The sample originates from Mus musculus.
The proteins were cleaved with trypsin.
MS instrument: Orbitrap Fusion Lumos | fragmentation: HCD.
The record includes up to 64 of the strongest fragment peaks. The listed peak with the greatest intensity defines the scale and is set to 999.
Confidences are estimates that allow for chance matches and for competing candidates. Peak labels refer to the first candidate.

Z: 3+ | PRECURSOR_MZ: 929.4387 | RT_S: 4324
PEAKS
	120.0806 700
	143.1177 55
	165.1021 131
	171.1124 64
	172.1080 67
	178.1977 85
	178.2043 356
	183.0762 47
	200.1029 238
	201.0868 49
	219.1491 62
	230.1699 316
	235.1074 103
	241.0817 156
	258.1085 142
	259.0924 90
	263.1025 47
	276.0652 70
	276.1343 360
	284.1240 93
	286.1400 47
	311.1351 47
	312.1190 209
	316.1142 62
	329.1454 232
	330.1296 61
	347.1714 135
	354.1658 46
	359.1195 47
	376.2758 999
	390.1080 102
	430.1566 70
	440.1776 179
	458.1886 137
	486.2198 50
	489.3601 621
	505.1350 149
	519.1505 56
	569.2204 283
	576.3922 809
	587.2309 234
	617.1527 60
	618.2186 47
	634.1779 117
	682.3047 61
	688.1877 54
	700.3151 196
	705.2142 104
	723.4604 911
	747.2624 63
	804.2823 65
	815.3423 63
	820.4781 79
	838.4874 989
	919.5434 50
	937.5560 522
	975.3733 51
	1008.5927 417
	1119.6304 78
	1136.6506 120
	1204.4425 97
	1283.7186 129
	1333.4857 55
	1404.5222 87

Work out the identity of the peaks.
y1 (376.2758), y5 (838.4874), y4 (723.4604), y3 (576.3922), immonium F (120.0806), y2 (489.3601), y6 (937.5560), y7 (1008.5927), internal FQ (276.1343), cleaved tag (230.1699), b5-H2O (569.2204), internal AQ (200.1029), b5 (587.2309), internal EAQ (329.1454), b3-H2O (312.1190), b6 (700.3151), b4-H2O (440.1776), b2-H2O (241.0817), internal DC(cam)ND (505.1350), internal QE (258.1085), b4 (458.1886), internal FQA (347.1714), y9 (1283.7186), y8 (1136.6506), internal FS (235.1074), internal DC(cam)N (390.1080), b10 (1204.4425), b2 (259.0924), b12 (1404.5222), y5-H2O (820.4781), y8-NH3 (1119.6304), internal DC(cam) (276.0652), internal NDEA (430.1566), internal AQ-CO (172.1080), internal AV (171.1124), b7 (815.3423), internal DEA (316.1142), b6-H2O (682.3047), b3 (330.1296), internal C(cam)NDE (519.1505), internal AV-CO (143.1177), b11 (1333.4857), b8 (975.3733), y6-H2O (919.5434), internal QEID (486.2198), internal EA (201.0868), internal EAQ-H2O (311.1351), internal EA-H2O (183.0762), internal DF (263.1025), internal NDE (359.1195), internal AVD (286.1400)

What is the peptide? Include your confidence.
EEAQEIDC(cam)NDEAVFQAVDFSLK(tmt) - high

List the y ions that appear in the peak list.
y1, y2, y3, y4, y5, y6, y7, y8 and y9.

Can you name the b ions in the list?
b2, b3, b4, b5, b6, b7, b8, b10, b11 and b12.